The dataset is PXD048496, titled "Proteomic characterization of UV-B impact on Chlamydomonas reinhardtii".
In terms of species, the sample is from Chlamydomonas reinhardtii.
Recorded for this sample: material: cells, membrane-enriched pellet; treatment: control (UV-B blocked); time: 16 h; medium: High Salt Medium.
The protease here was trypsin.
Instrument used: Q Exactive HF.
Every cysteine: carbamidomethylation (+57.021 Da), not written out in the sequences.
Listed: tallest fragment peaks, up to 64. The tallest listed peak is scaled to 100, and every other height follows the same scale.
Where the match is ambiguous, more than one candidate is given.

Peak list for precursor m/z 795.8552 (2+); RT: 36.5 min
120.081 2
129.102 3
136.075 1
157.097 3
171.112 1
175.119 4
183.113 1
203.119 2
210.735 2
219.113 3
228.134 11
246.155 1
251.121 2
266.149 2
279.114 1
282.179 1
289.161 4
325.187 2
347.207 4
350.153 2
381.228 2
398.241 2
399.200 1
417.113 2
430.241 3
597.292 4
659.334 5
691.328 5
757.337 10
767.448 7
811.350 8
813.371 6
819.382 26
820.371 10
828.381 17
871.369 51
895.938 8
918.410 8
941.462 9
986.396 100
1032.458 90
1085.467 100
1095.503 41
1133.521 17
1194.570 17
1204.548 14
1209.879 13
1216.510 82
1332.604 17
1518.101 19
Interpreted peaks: 175.12 = y(1), 246.16 = y(2), 347.21 = y(3), 597.29 = y(5), 757.34 = y(6), 871.37 = y(7), 986.40 = y(8), 1085.47 = y(9), 1216.51 = y(10), 157.10 = b(2), 228.13 = b(3), 129.10 = a(2), 171.11 = int. VA, 219.11 = int. AF, 251.12 = int. FM-CO, 279.11 = int. FM, 350.15 = int. AFM, 120.08 = immonium F, 136.08 = immonium Y
Peptide: GVAFMVDNCSYTAR
Assignment confidence: confident, 99%
Other candidates: none in contention
Mods: only the fixed ones
Calculated monoisotopic mass: 1589.6966 Da
Mass error: -0.5 ppm
Matched intensity: 52%
Order not fixed by the main ion series: G1-V2, S10-Y11